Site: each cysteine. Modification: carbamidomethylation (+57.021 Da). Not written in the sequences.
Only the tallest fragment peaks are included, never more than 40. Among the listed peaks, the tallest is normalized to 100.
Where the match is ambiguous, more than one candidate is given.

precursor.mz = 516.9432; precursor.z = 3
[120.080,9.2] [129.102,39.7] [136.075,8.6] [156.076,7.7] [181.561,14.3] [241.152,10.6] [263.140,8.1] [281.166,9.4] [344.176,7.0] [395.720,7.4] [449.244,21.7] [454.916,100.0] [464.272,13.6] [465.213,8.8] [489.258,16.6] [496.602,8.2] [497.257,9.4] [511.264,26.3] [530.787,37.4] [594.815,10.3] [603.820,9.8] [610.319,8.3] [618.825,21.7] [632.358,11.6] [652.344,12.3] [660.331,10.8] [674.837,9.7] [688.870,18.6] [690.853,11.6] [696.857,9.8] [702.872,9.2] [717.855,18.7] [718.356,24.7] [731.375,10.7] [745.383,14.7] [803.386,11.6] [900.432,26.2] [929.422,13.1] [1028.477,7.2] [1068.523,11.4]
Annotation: 241.152 [b4(2+)], 281.166 [b5-17(2+)], 344.176 [y2-17], 464.272 [b4-17], 489.258 [y3], 511.264 [p-17(3+)], 530.787 [b11(2+)], 594.815 [b12(2+)], 632.358 [b6-17], 696.857 [y13(2+)], 803.386 [y7], 900.432 [y8], 1068.523 [y10]
Putative IDs: {"RAPRPAPGGAEQRW": 0.90}
Chemical formula: C67H105N25O18
Calculated mass: 1547.8069 Da
Precursor error: +0.5 ppm
Backbone bonds with an ion: 6 of 13
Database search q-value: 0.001
Species: Homo sapiens

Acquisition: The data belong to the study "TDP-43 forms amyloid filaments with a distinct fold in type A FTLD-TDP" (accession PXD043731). Sample organism: Homo sapiens. The protein sample was treated with chymotrypsin for digestion. Measured on Orbitrap Eclipse (HCD).